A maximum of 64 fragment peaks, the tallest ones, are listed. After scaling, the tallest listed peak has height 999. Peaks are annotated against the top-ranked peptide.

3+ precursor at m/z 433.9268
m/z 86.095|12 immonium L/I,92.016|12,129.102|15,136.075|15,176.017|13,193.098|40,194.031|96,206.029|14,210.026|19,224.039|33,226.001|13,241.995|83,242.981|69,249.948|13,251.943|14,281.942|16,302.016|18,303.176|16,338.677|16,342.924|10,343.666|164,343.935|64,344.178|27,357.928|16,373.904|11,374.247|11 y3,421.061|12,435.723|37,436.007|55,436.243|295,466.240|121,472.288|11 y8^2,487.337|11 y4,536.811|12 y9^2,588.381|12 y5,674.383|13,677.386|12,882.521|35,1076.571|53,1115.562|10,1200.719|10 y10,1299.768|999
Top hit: VKEVQQTIAKR - 90%
Modifications: none | Formula: C56H102N18O17 | Monoisotopic mass: 1298.7670 Da | Error: -6.5 ppm | Share of listed intensity explained: 3% | Measured neutral mass: 1298.759 Da

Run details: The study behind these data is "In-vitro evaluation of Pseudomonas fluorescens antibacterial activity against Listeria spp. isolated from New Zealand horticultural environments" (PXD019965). The material is from Pseudomonas fluorescens. Protein cleavage by trypsin. Spectra from TripleTOF 6600.